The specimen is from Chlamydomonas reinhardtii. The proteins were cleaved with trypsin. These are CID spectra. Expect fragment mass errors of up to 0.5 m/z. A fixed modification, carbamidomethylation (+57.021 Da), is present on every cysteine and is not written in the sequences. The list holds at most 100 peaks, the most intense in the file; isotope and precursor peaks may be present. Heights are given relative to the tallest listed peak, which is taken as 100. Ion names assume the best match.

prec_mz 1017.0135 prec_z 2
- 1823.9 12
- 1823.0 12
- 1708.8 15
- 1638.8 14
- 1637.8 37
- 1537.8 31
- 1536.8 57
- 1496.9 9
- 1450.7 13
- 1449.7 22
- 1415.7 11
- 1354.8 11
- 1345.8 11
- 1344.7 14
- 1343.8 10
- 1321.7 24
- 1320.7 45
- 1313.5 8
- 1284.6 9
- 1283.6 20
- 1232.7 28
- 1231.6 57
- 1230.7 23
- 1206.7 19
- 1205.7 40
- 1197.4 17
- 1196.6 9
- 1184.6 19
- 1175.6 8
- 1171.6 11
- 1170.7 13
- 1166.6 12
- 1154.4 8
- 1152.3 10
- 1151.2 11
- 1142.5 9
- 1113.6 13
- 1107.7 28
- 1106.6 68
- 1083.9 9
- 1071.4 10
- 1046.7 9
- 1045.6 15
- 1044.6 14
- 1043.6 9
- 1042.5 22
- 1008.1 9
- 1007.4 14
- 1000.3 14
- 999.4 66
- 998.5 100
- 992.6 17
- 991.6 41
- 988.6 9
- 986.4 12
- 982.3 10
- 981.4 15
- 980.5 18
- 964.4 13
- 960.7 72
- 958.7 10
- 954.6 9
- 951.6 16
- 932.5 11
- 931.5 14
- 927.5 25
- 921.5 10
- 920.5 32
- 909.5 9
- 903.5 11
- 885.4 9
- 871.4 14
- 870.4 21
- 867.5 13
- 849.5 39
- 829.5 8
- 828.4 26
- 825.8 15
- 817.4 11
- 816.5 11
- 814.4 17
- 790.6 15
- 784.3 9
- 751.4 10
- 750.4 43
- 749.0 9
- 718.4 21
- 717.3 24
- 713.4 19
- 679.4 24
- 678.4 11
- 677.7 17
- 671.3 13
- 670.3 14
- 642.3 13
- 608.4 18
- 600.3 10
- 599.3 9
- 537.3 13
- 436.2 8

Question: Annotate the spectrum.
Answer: 960.7 -> y20 2+, 1106.6 -> y12, 1536.8 -> y16, 1320.7 -> y14, 750.4 -> y8, 991.6 -> y11, 1205.7 -> y13, 849.5 -> y9, 1637.8 -> y17, 920.5 -> y10, 1537.8 -> y16 13C, 1107.7 -> y12 13C, 828.4 -> b8, 927.5 -> b9, 679.4 -> y7, 1321.7 -> y14 13C, 1449.7 -> y15, 1042.5 -> b10, 1283.6 -> b13, 713.4 -> b7, 1206.7 -> y13 13C, 1184.6 -> b12, 608.4 -> y6, 992.6 -> y11 13C, 1708.8 -> y18, 1638.8 -> y17 13C, 1450.7 -> y15 13C, 1113.6 -> b11, 537.3 -> y5, 1823.0 -> y19, 1823.9 -> y19 13C, 1166.6 -> b12-H2O, 1354.8 -> b14, 921.5 -> y10 13C, 751.4 -> y8 13C, 1008.1 -> parent-H2O 2+, 1496.9 -> b16, 1284.6 -> b13 13C, 909.5 -> b9-H2O, 1043.6 -> b10 13C, 829.5 -> b8 13C, 436.2 -> y4

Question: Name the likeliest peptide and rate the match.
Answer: IPNATSEDVDAAVAAATAAFK
Probability: 99%

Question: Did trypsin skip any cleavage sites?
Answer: There are none.